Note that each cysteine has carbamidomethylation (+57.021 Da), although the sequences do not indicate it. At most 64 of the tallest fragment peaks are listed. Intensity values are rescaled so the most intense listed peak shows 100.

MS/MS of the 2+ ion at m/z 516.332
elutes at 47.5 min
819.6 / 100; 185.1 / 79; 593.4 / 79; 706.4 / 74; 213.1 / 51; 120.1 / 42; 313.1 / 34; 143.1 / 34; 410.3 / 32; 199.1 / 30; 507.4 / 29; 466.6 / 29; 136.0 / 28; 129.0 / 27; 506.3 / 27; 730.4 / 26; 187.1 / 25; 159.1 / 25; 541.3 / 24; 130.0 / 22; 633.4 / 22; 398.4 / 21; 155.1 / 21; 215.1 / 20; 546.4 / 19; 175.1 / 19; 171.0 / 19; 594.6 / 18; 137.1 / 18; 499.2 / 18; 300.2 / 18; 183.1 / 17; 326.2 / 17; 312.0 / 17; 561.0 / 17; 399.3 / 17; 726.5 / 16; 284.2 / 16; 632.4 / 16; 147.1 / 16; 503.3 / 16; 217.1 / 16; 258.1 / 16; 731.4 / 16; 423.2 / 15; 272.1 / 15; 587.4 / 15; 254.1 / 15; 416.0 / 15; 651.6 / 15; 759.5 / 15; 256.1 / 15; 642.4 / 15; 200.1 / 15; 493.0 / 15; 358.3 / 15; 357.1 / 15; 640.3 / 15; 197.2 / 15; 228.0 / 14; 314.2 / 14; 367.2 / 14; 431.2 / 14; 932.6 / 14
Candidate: VLLLSHLAR(+10.01)
Est. probability: 99%
Modifications: a heavy SILAC label on R9
Elemental formula: C41[13C]6H84N10[15N]4O11
Monoisotopic mass: 1030.6527 Da
Bond coverage: 6 of 8
From protein: Translocation protein SEC63 homolog (SEC63, Q9UGP8)
Location: 303-311
Species: Homo sapiens
Neutral mass: 1030.649 Da
Interpreted peaks: y7 819.6 | y1 or a2 185.1 | y5 593.4 | y6 706.4 | b2 213.1 | y7²⁺ 410.3 | parent-H2O²⁺ 507.4 | y4 506.3 | y5 M+1 594.6 | b3 326.2 | y2 256.1 | y8 932.6

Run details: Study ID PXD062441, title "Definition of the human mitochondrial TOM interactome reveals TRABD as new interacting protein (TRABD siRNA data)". Sample from Homo sapiens. Sample details: strain: HEK293 Flp-In T-REx; material: whole cell lysate; medium: SILAC DMEM high glucose with 10% dialyzed FBS; time: 72 h after siRNA transfection; silac mix: TRABD siRNA versus non-targeting siRNA. Protein digestion was performed with trypsin. The measurements used Orbitrap Ascend as the mass spectrometer and HCD for fragmentation. Fragments were measured at unit resolution, so match them within 0.5 m/z.